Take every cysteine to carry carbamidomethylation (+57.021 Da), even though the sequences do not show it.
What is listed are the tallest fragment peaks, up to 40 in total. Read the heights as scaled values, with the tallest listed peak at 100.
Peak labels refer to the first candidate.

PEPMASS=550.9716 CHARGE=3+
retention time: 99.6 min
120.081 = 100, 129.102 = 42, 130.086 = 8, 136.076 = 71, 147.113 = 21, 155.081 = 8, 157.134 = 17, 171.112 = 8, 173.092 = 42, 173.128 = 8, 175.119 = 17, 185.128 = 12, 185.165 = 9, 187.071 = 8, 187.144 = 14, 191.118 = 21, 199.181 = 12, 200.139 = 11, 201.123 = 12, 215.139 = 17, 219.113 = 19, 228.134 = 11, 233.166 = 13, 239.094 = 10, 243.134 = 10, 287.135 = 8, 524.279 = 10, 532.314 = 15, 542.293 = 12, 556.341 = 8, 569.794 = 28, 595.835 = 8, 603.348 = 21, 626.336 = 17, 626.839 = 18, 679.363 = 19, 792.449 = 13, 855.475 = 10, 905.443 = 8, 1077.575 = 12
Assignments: none
Best candidate: unidentified

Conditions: The proteins underwent trypsin digestion.